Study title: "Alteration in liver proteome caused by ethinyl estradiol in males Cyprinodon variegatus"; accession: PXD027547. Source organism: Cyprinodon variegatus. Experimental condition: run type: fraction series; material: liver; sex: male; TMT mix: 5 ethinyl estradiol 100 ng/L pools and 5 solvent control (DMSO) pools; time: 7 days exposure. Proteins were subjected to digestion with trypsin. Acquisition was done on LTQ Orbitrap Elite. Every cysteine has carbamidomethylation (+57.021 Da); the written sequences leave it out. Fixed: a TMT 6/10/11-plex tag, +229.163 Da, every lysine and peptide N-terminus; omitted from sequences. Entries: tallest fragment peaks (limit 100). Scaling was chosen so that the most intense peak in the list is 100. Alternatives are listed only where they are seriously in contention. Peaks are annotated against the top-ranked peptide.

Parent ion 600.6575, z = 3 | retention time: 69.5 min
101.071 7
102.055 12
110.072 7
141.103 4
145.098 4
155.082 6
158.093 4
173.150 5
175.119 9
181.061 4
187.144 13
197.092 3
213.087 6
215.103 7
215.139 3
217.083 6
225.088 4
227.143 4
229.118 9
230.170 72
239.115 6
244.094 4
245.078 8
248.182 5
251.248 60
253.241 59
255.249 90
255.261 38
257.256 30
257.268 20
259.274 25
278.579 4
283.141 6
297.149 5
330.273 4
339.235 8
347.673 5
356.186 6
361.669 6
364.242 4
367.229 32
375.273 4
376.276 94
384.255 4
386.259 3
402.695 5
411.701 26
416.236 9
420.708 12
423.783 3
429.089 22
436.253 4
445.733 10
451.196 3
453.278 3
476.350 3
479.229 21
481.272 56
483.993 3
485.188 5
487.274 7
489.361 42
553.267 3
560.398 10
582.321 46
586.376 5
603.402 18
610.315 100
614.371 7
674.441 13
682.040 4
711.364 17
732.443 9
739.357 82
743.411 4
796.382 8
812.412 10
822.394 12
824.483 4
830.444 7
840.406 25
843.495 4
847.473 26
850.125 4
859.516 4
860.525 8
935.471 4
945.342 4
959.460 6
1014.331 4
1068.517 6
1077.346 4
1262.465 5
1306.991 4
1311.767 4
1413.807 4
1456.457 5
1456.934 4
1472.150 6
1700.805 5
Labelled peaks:
376.276	y1 +K
489.361	y2 +L
603.402	y3 +N
732.443	y4 +E
847.473	y5 +D
367.229	b1 +H
481.272	b2 +N
610.315	b3 +E
739.357	b4 +E
840.406	b5 +T
420.708	b5^2+
1068.517	b7 +ID
586.376	y3-NH3
830.444	y5-NH3
297.149	b3-NH3^2+
361.669	b4-NH3^2+
822.394	b5-H2O
411.701	b5-H2O^2+
935.471	b6-H2O
339.235	a1
453.278	a2
582.321	a3
711.364	a4
812.412	a5
187.144	internal TI-CO
215.139	internal TI
217.083	internal DE-CO
229.118	internal ID
244.094	internal NE
245.078	internal DE
102.055	immonium E
110.072	immonium H
230.170	cleaved tag
Possible identities: {"HNEETIDENLK": "99%"}
Modified residues: only the fixed ones
Molecular formula: C71[13C]8H128N18[15N]2O27
Calculated mass: 1798.9467 Da
Precursor mass error: +2.2 ppm
Order not shown by the fragments: none